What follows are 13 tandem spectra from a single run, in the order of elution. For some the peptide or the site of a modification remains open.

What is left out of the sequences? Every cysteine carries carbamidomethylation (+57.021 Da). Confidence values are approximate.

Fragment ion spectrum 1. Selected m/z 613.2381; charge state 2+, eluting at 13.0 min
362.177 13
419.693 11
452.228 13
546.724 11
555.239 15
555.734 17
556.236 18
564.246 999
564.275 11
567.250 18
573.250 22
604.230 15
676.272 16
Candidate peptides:
1. GYS[Phospho]DRDGYGR (moderate, 75%)
2. GY[Phospho]SDRDGYGR (very low, 15%)
Precursor neutral mass: 1224.462 Da
Assignments for the leading candidate: 564.25 precursor-H3PO4 2+, 567.25 y5, 676.27 b6-H3PO4, 604.23 precursor-H2O 2+, 362.18 y6 2+, 452.23 y4, 419.69 y7 2+

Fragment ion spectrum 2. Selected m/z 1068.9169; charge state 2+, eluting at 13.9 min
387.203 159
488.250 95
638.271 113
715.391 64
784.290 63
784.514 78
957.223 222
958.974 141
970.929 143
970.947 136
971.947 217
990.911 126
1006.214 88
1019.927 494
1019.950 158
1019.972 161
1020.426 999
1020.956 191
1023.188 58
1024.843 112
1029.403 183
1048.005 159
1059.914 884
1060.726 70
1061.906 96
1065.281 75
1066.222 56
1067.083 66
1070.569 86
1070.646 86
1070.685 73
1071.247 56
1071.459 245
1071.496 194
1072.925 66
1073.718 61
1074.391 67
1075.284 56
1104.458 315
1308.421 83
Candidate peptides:
1. AS[Phospho]VRGSS[Phospho]EEDEDARTPDR (very low, 15%)
2. ASVRGS[Phospho]S[Phospho]EEDEDARTPDR (very low, 15%)
3. AS[Phospho]VRGSSEEDEDART[Phospho]PDR (very low, 10%)
4. ASVRGS[Phospho]SEEDEDART[Phospho]PDR (very low, 10%)
5. another sequence or form (low, 50%)
Precursor neutral mass: 2135.819 Da
Assignments for the leading candidate: 1020.43 precursor-H3PO4 2+ isotope, 1059.91 precursor-H2O 2+, 1019.93 precursor-H3PO4 2+, 387.20 y3, 638.27 b6, 488.25 y4, 715.39 y6

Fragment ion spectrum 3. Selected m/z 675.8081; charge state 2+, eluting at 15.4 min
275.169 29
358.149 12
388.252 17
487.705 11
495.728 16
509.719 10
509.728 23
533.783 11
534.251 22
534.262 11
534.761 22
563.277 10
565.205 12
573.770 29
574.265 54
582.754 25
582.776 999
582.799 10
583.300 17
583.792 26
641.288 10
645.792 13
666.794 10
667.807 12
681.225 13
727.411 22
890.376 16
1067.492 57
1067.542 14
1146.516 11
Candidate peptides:
1. ADPPY[Phospho]THTIQK (very high, 98%)
PTMs: phosphorylation on Y5; Precursor neutral mass: 1349.602 Da
Assignments: 582.78 y9 2+, 1067.49 y8, 574.27 y9-NH3 2+, 275.17 y2, 573.77 y9-H2O 2+, 727.41 y6, 534.25 y8 2+, 388.25 y3, 666.79 precursor-H2O 2+

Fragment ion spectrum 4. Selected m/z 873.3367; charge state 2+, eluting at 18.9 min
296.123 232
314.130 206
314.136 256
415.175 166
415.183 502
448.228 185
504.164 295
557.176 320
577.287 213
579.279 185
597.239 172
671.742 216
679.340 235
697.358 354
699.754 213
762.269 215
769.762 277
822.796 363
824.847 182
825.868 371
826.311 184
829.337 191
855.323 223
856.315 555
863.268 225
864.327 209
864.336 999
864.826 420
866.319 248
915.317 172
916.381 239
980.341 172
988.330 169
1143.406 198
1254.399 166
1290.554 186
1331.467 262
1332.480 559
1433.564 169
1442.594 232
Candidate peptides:
1. TPDTSTYCY[Phospho]ETAEK (moderate, 75%)
2. TPDTSTY[Phospho]CYETAEK (very low, 10%)
3. another sequence or form (very low, 15%)
Precursor neutral mass: 1744.659 Da
Assignments for the leading candidate: 415.18 b4, 864.83 precursor-NH3 2+, 822.80 y13 2+, 1331.47 y10, 314.14 b3, 296.12 b3-H2O, 577.29 y5, 864.33 precursor-H2O 2+, 1143.41 y8, 980.34 y7

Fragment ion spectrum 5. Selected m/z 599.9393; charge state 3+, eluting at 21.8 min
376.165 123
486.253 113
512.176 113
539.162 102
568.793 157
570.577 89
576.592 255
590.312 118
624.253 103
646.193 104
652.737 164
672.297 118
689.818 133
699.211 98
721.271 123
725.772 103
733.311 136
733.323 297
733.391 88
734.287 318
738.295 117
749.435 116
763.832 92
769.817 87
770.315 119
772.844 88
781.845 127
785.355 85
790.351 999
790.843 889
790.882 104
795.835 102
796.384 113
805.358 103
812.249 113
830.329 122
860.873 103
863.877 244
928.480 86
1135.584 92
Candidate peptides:
1. AFNSY[Phospho]AHLSHSQDIK (high, 95%)
PTMs: phosphorylation on Y5; Precursor neutral mass: 1796.796 Da
Assignments: 790.35 y13 2+, 733.32 y12 2+, 863.88 y14 2+, 689.82 y11 2+, 781.85 y13-NH3 2+, 770.32 b13 2+ isotope, 590.31 y5, 486.25 y4-NH3, 796.38 y7-H2O, 646.19 b5-NH3, 539.16 internal SY[Phospho]AH, 1135.58 y10, 769.82 b13 2+

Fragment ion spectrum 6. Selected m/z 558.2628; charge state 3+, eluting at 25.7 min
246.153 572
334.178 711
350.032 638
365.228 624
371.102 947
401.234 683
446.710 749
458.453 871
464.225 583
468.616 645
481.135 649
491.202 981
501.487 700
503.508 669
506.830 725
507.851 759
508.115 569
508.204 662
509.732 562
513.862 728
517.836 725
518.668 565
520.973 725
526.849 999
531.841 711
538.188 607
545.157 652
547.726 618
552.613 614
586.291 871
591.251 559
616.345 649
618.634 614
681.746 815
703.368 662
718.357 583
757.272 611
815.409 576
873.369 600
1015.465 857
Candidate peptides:
1. ARQEELY[Phospho]SELQAR (high, 90%)
PTMs: phosphorylation on Y7; Precursor neutral mass: 1671.767 Da
Assignments: 703.37 y6, 616.35 y5, 246.15 y2

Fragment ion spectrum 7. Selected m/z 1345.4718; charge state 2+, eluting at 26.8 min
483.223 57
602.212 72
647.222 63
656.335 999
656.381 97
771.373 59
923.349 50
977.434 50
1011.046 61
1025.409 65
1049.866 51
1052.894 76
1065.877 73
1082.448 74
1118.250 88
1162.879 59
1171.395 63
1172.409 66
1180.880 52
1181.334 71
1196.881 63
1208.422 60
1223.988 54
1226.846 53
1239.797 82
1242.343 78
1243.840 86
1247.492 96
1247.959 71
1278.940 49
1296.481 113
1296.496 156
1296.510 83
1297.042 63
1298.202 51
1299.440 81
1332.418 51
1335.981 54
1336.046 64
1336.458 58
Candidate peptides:
1. NY[Phospho]AGEEEEEGSGSS[Phospho]EGFDPPATDR (very low, 20%)
2. NYAGEEEEEGS[Phospho]GSS[Phospho]EGFDPPATDR (very low, 15%)
3. NYAGEEEEEGSGS[Phospho]S[Phospho]EGFDPPATDR (very low, 10%)
4. NY[Phospho]AGEEEEEGSGS[Phospho]SEGFDPPATDR (very low, 5%)
5. another sequence or form (low, 50%)
Precursor neutral mass: 2688.929 Da
Assignments for the leading candidate: 656.34 y6, 1296.48 precursor-H3PO4 2+, 1082.45 y21-H3PO4 2+, 771.37 y7, 1336.46 precursor-H2O 2+, 1332.42 b12

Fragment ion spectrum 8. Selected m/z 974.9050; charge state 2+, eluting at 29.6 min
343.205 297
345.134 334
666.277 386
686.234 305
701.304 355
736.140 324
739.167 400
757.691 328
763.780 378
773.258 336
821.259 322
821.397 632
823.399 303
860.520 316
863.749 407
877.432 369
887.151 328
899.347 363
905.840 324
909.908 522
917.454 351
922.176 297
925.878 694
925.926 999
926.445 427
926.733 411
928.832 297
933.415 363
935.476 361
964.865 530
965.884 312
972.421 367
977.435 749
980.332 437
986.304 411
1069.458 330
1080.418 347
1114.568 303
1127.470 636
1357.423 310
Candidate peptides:
1. RSVSGS[Phospho]PES[Phospho]DELQELR (very low, 25%)
2. RS[Phospho]VSGSPES[Phospho]DELQELR (very low, 15%)
3. RSVS[Phospho]GSPES[Phospho]DELQELR (very low, 10%)
4. RS[Phospho]VSGS[Phospho]PESDELQELR (very low, 5%)
5. another sequence or form (low, 45%)
Precursor neutral mass: 1947.795 Da
Assignments for the leading candidate: 925.93 precursor-H3PO4 2+, 1069.46 y8, 965.88 precursor-H2O 2+, 343.21 b3

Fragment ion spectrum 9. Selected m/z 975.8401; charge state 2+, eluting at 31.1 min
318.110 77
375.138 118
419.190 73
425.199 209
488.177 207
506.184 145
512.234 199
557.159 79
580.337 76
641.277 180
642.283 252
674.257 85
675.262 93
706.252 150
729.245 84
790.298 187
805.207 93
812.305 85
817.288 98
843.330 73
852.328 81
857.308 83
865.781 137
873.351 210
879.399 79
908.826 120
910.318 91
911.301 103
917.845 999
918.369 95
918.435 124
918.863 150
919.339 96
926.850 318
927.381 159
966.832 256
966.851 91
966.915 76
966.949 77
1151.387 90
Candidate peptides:
1. MADTSS[Phospho]MDEDFESDYK (low, 60%)
2. MADTS[Phospho]SMDEDFESDYK (very low, 25%)
3. another sequence or form (very low, 15%)
Precursor neutral mass: 1949.666 Da
Assignments for the leading candidate: 926.85 precursor-H3PO4 2+, 966.83 precursor-H2O 2+, 425.20 y3, 488.18 b5-H2O, 512.23 y4, 641.28 y5, 706.25 b7-H3PO4, 506.18 b5, 865.78 y14-H2O 2+, 817.29 y13 2+, 910.32 y15 2+, 674.26 y11-H3PO4 2+, 318.11 b3

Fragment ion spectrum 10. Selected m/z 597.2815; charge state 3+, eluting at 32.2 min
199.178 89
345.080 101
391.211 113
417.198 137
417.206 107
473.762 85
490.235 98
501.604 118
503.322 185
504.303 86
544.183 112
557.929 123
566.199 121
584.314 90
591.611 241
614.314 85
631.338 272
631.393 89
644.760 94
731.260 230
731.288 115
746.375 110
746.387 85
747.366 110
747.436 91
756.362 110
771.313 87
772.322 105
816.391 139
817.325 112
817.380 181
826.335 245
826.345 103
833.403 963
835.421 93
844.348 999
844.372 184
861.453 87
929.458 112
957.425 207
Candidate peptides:
1. TKEY[Phospho]ELLSDELNQK (high, 90%)
PTMs: phosphorylation on Y4; Precursor neutral mass: 1788.823 Da
Assignments: 844.35 b6, 833.40 y7, 631.34 y5, 826.34 b6-H2O, 591.61 precursor-NH3 3+, 731.26 b5, 957.43 b7, 929.46 y8-NH3, 746.38 y6, 417.21 y7 2+, 772.32 y12-NH3 2+, 644.76 b10 2+, 614.31 y5-NH3

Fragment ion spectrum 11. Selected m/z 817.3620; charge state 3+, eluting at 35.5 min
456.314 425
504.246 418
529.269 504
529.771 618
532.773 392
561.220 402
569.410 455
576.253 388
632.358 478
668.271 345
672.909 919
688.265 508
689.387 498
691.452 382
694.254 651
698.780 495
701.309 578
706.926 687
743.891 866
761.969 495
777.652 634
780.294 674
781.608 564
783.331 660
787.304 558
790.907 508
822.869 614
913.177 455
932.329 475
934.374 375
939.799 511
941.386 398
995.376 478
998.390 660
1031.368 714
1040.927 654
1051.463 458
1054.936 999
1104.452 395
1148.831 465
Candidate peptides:
1. KLDDSCSGSVTY[Phospho]SY[Phospho]SALIVPK (very low, 20%)
2. KLDDSCSGSVT[Phospho]YSYS[Phospho]ALIVPK (very low, 5%)
3. KLDDSCSGS[Phospho]VTYS[Phospho]YSALIVPK (very low, 5%)
4. KLDDSCSGS[Phospho]VTYSYS[Phospho]ALIVPK (very low, 5%)
5. another sequence or form (moderate, 65%)
Precursor neutral mass: 2449.064 Da
Assignments for the leading candidate: 529.77 y9 2+ isotope, 822.87 y14 2+, 701.31 y11 2+, 688.27 b12-H2O 2+, 529.27 y9 2+, 932.33 b16-H2O 2+, 456.31 y4

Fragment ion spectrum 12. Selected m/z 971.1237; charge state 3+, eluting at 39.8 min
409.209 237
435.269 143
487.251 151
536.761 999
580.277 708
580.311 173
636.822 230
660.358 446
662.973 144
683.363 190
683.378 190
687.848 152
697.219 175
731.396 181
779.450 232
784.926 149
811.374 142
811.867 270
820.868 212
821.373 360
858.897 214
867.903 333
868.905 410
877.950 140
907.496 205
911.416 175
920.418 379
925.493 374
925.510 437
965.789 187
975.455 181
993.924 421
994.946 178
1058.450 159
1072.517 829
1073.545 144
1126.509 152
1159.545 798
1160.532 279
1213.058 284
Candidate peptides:
1. SLGTGAPVIESPY[Phospho]GETISPEDAPESISK (moderate, 80%)
2. SLGTGAPVIES[Phospho]PYGETISPEDAPESISK (very low, 10%)
3. another sequence or form (very low, 10%)
Precursor neutral mass: 2910.349 Da
Assignments for the leading candidate: 536.76 y10 2+, 1072.52 y10, 1159.55 y11, 580.28 y11 2+, 660.36 y6, 993.92 y18 2+, 925.49 b10, 1213.06 y22 2+, 636.82 y12 2+, 907.50 b10-H2O, 683.38 b8, 731.40 y7, 975.46 y9, 1058.45 y19 2+, 487.25 b6

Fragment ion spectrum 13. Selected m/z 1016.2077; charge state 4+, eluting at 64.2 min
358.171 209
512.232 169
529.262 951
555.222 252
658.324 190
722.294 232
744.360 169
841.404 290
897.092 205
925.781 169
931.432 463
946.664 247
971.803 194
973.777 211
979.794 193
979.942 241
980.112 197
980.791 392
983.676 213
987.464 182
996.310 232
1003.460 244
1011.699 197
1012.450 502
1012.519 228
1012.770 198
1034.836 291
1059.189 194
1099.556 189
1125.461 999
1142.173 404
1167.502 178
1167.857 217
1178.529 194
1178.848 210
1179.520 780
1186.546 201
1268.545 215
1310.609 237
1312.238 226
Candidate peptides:
1. KDPEERPTFEYLQSFLEDYFTATEPQY[Phospho]QPGENL (low, 60%)
2. another sequence or form (low, 40%)
Precursor neutral mass: 4060.802 Da
Assignments: 1125.46 y9, 529.26 y5, 1011.70 precursor-H2O 4+, 1178.53 b28 3+, 979.79 b24 3+, 512.23 y5-NH3, 744.36 b12-H2O 2+

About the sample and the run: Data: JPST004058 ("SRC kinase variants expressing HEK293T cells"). In terms of species, the sample is from Homo sapiens. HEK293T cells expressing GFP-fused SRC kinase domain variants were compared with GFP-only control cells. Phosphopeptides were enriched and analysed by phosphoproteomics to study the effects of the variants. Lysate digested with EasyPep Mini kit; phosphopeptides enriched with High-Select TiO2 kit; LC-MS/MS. Recorded for this sample: strain: HEK293T; material: cell lysate; extract: TiO2 phosphopeptide enrichment. The digestion used trypsin.